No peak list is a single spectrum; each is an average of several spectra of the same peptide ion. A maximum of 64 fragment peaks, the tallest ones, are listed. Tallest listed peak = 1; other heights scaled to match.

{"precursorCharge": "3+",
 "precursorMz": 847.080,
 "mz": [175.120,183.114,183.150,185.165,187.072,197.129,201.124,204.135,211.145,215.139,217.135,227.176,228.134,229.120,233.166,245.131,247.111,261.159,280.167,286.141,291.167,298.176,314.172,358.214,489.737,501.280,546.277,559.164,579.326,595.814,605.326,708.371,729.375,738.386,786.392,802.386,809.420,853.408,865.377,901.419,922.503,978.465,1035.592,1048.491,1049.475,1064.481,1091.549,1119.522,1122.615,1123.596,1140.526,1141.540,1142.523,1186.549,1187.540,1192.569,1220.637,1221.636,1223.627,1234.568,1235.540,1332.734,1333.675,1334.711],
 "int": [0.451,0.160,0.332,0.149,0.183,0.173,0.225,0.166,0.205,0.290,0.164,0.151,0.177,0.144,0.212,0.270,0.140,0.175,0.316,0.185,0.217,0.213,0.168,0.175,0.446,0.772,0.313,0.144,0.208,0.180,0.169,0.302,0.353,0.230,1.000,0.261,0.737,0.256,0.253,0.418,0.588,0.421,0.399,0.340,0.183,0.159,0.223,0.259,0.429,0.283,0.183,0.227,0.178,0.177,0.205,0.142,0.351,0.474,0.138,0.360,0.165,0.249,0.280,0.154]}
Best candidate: V[+15.9949]MSMVDSVLLVV[+15.9949]DAFDGPMPQTR (firm, 99%)
Molecular formula: C109H179N27O36S3 | Cleavages seen: 12 of 22 | Protein match: Large ribosomal subunit assembly factor BipA (bipA, P0DTT0) | Location: 88-110 | Species: Escherichia coli
Peak identities:
y1: 175.12
b2: 247.11
y4: 501.28
y6: 729.38
y7: 786.39
b8: 865.38
y8: 901.42
b9: 978.47
y9: 1048.49
b10: 1091.55
y10: 1119.52
y11: 1234.57

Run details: The sample analysed here came from Escherichia coli. MS/MS fragmentation: HCD.